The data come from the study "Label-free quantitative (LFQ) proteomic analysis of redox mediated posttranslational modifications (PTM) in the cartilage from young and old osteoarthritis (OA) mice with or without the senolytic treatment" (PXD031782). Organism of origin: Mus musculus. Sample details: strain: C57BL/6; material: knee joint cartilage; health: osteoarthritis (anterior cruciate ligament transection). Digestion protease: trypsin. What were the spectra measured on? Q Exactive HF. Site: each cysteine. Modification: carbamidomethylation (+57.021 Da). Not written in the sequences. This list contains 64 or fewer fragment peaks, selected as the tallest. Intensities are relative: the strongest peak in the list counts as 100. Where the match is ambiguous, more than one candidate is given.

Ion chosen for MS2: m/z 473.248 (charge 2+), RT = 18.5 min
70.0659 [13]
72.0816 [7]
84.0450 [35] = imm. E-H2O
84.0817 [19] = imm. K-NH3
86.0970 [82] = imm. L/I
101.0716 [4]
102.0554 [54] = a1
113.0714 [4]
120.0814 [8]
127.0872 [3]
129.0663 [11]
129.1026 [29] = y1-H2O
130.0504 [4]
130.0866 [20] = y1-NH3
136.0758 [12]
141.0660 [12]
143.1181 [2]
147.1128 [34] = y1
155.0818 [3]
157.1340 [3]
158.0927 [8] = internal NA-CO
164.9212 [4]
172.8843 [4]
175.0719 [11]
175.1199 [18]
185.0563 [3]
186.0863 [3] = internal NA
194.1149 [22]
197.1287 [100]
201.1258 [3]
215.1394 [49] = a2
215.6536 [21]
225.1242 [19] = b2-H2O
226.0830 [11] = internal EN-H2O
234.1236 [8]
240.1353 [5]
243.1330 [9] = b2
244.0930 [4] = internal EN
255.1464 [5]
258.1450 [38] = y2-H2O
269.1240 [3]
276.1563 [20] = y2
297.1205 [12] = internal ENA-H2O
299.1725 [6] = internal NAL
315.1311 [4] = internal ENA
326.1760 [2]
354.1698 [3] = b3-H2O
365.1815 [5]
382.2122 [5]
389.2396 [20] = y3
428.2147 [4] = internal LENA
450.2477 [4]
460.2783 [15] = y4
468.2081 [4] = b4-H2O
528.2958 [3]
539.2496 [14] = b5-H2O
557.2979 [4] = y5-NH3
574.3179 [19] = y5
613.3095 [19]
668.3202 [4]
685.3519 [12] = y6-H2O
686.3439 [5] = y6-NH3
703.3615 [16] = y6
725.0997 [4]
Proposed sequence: ELENALEK
Confidence: 0.99
Elemental formula: C40H68N10O16 | Calculated mass: 944.4815 Da | Share of listed intensity explained: 63% | Organism: Mus musculus | Neutral mass: 944.481 Da